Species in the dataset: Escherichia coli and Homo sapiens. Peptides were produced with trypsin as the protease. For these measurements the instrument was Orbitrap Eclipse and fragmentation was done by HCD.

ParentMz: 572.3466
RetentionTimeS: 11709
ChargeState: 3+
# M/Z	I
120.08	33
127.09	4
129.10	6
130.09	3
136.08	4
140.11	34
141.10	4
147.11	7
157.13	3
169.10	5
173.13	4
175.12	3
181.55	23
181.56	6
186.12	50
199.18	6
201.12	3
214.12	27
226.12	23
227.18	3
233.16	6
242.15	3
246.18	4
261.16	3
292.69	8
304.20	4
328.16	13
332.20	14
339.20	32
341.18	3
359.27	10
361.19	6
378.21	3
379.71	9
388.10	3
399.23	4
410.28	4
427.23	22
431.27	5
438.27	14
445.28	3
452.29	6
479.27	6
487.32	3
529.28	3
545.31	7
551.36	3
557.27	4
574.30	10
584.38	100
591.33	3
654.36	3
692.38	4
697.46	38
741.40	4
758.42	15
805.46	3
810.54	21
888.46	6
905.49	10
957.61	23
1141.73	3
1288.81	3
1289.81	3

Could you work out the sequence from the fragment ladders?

Precursor at m/z 572.3466 and 3+, hence neutral mass 1714.018 Da.

y ions: C-terminus first, starting mass water plus a proton (19.018):
y1 147.11: +128.09 = K
y2 246.18: +99.07 = V
y3 359.27: +113.09 = L/I
y4 487.32: +128.05 = Q
y5 584.38: +97.06 = P
y6 697.46: +113.08 = L/I
y7 810.54: +113.08 = L/I
y8 957.61: +147.07 = F
y(n) 1141.73: +184.12 = a gap (could be A + L/I, in either order)
y(n) 1288.81: +147.08 = F
How far from the last y ion to MH+? 426.22 = a gap, not read here

From a start of one proton (1.007), the b ions read from the N-terminal end:
b2 214.12: +213.11 = a gap (could be G + R, or N + V, in either order)
b3 328.16: +114.04 = N
b4 427.23: +99.07 = V
b5 574.30: +147.07 = F
b(n) 758.42: +184.12 = a gap (could be A + L/I, in either order)
b(n) 905.49: +147.07 = F

That gives (213.11 Da)NVF(184.12 Da)FLLPQLVK; these steps do not settle the rest. I and L are not distinguished.

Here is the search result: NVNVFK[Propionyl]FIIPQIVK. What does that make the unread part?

213.11: NV, 213.111 by calculation
184.12: K[Propionyl], 184.121 by calculation
Total: 1714.018 Da calculated, 1714.018 Da from the precursor.

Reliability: good, 90%
Peak labels: 120.08 immonium F, 129.10 y1-18, 130.09 y1-17, 147.11 y1, 186.12 a2, 199.18 internal II-28, 214.12 b2, 226.12 internal PQ, 227.18 internal II, 233.16 internal FI-28, 242.15 internal QI, 246.18 y2, 261.16 internal FI, 292.69 y5^2, 304.20 internal FK[Propionyl]-28, 328.16 b3, 332.20 internal FK[Propionyl], 339.20 internal IPQ, 359.27 y3, 361.19 internal NVF, 379.71 b6^2, 399.23 a4, 427.23 b4, 431.27 internal VFK[Propionyl], 438.27 internal PQIV, 445.28 internal K[Propionyl]FI, 452.29 internal IIPQ, 479.27 internal FK[Propionyl]F, 487.32 y4, 545.31 internal NVFK[Propionyl], 557.27 b5-17, 574.30 b5, 584.38 y5, 697.46 y6, 741.40 b6-17, 758.42 b6, 810.54 y7, 888.46 b7-17, 905.49 b7, 957.61 y8, 1141.73 y9, 1288.81 y10, 1289.81 y10 isotope